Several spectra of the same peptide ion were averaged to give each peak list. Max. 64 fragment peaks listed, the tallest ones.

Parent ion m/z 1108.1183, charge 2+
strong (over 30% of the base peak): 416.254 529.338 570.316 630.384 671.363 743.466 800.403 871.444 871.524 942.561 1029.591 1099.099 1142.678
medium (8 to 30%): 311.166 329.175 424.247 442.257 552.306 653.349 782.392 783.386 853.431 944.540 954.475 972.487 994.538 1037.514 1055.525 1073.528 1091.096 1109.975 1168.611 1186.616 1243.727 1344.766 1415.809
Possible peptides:
1) VQTLQTEATTLSAQLTLLQR, probability 99%
Modifications: none
Molecular formula: C95H167N27O33
Intensity explained: 93%
Order not shown by the fragments: V1-Q2, L18-R20
What each peak is: {"b3-H2O": 311.166, "b3": 329.175, "y3": 416.254, "b4-H2O": 424.247, "b4": 442.257, "y4": 529.338, "b5-H2O": 552.306, "b5": 570.316, "y5": 630.384, "b6-H2O": 653.349, "b6": 671.363, "y6": 743.466, "b7-H2O": 782.392, "b7-H2O M+1": 783.386, "b7": 800.403, "b8-H2O": 853.431, "b8": 871.444, "y7": 871.524, "y8": 942.561, "b9-H2O": 954.475, "b9": 972.487, "y18^2": 994.538, "y9": 1029.591, "b10-H2O": 1055.525, "b10": 1073.528, "p-H2O^2": 1099.099, "y10": 1142.678, "b11-H2O": 1168.611, "b11": 1186.616, "y11": 1243.727, "y12": 1344.766, "y13": 1415.809}

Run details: The sample analysed here came from Zea mays. Precursors were fragmented using CID.